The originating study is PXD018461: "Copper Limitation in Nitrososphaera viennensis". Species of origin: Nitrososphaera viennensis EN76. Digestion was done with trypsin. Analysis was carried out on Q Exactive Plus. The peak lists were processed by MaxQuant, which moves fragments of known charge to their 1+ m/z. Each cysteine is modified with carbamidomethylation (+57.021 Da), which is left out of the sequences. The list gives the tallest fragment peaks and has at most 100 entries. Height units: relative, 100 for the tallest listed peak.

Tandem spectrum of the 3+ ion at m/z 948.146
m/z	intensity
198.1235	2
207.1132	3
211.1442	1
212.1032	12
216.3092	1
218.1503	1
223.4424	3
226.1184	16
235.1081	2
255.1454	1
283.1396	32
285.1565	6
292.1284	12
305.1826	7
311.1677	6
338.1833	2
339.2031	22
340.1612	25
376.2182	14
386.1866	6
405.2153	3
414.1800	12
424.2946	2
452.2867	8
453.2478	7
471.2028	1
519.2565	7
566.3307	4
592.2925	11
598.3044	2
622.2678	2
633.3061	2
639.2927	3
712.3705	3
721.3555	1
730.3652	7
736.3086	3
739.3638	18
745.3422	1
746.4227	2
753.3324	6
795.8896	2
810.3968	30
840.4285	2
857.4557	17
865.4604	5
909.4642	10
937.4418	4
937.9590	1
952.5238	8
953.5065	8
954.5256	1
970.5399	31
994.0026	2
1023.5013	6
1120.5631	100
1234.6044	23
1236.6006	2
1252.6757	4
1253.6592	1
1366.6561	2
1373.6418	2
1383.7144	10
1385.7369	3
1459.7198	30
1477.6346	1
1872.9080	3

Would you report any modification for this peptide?
No modification to report.

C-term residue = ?
K, lysine.

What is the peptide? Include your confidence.
SFGINPLQIPANMPQNPNVAFSEASAK
Assignment confidence: 0.99
Alternative assignments: none found

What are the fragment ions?
198.1235 internal PQ-CO
207.1132 a2
211.1442 internal PL
212.1032 internal NP
218.1503 y2
226.1184 internal PQ
235.1081 b2
283.1396 internal PAN
285.1565 internal GIN
292.1284 b3
305.1826 y3
339.2031 internal PLQ
340.1612 internal PQN
376.2182 y4
405.2153 b4
414.1800 internal PANM
452.2867 internal PLQI
453.2478 internal NPLQ
471.2028 internal NMPQ
519.2565 b5
592.2925 y6
598.3044 b6-H2O
639.2927 internal PANMPQ
712.3705 b7-NH3
721.3555 y7-H2O
730.3652 y14++
739.3638 y7
795.8896 y15++
810.3968 y8
840.4285 b8-NH3
857.4557 b8
909.4642 y9
952.5238 b9-H2O
953.5065 b9-NH3
970.5399 b9
1023.5013 y10
1120.5631 y11
1234.6044 y12
1252.6757 b12
1383.7144 b13
1459.7198 y14
1872.9080 y18